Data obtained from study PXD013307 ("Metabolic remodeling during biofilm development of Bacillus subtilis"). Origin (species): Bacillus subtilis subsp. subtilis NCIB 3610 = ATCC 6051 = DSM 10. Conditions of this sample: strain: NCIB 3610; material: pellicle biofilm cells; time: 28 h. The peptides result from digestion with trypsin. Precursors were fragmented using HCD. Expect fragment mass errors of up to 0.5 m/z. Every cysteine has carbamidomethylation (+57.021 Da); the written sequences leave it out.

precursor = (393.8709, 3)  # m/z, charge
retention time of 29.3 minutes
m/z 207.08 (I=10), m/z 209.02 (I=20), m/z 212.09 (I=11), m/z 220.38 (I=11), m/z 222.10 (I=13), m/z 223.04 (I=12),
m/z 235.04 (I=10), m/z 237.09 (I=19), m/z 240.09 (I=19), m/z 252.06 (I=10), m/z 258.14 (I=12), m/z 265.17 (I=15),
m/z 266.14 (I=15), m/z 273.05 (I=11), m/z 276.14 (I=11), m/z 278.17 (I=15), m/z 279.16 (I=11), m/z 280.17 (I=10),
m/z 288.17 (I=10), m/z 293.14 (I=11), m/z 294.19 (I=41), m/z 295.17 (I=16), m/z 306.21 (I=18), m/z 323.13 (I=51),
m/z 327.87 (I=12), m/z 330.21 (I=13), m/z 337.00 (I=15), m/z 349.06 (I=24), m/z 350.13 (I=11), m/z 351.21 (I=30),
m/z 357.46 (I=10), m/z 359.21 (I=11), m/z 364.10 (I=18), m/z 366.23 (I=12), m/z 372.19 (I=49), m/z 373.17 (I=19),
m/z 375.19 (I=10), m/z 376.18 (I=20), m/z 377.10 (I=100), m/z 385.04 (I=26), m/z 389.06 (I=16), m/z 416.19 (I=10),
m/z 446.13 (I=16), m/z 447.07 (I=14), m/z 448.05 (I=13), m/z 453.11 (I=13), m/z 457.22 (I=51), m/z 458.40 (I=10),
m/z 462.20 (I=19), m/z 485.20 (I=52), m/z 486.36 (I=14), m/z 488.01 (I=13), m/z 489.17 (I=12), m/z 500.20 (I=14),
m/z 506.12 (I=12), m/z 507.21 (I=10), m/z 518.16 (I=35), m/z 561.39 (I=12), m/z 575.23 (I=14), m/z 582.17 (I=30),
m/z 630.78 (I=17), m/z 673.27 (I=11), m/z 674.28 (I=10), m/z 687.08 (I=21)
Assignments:
258.14  b2
306.21  y2
372.19  b3
453.11  y3
485.20  b4
486.36  b4 13C
582.17  y4
Rank 1: RTNLLEM(ox)MR
Probability correct: 95%
Other possibilities: none
Calculated mass: 1178.5900 Da | Bond coverage: 6 of 8 | Protein: Isochorismatase (dhbB, P45743) | Measured neutral mass: 1178.591 Da